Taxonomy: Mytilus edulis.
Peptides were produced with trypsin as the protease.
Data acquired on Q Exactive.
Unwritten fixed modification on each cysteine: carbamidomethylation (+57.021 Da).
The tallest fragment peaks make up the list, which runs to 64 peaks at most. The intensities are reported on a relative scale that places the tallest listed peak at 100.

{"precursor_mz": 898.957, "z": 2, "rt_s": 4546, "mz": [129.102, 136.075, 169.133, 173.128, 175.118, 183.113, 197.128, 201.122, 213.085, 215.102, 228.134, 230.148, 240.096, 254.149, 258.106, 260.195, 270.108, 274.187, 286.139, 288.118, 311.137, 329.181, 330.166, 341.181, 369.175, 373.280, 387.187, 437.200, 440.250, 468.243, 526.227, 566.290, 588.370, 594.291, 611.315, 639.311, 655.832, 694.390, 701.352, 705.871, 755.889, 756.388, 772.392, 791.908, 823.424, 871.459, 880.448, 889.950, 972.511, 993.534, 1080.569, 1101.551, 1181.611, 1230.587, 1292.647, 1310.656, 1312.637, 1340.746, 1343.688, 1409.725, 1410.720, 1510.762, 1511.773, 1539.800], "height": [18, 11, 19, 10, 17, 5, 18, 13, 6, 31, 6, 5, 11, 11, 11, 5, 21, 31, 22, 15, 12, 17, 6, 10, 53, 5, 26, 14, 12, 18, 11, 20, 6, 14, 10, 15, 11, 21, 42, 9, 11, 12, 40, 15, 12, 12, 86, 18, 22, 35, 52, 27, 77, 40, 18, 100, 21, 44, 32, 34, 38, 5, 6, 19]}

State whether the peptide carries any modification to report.
No, none to report.

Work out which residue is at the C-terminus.
Arginine, symbol R.

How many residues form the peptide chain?
Peptide length = 16 residues.

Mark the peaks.
y1 175.118
y6 701.352
y7 772.392
y8 871.459
y9 972.511
y10 1101.551
y11 1230.587
y12 1343.688
y14 1539.800
b2 258.106
b2-H2O 240.096
b4-NH3 437.200
precursor-H2O 2+ 889.950
internal ETV 330.166

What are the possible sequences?
QEPVIEETVAPVESNR
Assignment confidence: 0.99
Further peaks fit a co-eluting peptide: VDATVETSLGEKYEVR (2+), giving b2 215.102, y2 274.187, b3 286.139, b4 387.187, y4 566.290, y5 694.390, y6 823.424, y7 880.448, y8 993.534, y9 1080.569, y10 1181.611, y11 1310.656, y12 1409.725, y13 1510.762